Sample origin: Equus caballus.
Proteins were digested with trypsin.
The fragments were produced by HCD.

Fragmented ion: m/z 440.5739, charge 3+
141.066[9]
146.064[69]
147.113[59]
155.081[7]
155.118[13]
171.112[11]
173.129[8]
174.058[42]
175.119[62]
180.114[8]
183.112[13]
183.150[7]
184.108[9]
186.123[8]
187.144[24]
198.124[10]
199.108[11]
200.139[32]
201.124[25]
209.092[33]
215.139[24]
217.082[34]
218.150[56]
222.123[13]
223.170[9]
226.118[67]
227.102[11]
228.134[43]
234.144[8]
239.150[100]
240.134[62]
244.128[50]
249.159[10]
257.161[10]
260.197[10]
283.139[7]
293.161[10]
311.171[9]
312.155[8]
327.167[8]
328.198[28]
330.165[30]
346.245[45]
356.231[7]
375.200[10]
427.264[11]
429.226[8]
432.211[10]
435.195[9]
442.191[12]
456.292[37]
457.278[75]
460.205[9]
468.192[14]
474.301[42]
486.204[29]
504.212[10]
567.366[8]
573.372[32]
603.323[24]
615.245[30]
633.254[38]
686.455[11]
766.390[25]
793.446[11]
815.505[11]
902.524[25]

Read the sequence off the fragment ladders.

A neutral mass of 1318.700 Da follows from the precursor at m/z 440.5739 with charge 3+.

Beginning at water plus a proton (19.018), read the y ions from the C-terminus:
y1 147.113: +128.095 = K
y2 218.150: +71.037 = A
y3 346.245: +128.095 = K
y4 474.301: +128.056 = Q
y5 573.372: +99.071 = V
y6 686.455: +113.083 = L/I
y7 815.505: +129.050 = E
Delta (MH+ - last y): 504.20 = a gap, left open

Putting the steps together: (504.20 Da)ELVQKAK. This is not a full sequence. Any L could be I.

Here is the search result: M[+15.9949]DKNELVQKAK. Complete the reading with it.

- M[+15.9949]DKN: calculated 504.200, observed 504.20
Peptide mass: 1318.691 Da (calculated).

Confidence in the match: probable
Assigned peaks: 147.113 y1, 200.139 y2-H2O, 201.124 y2-NH3, 218.150 y2, 327.167 b3-CH4SO, 328.198 int. QKA, 346.245 y3, 356.231 int. VQK, 427.264 int. VQKA, 456.292 y4-H2O, 457.278 y4-NH3, 474.301 y4, 573.372 y5, 686.455 y6, 815.505 y7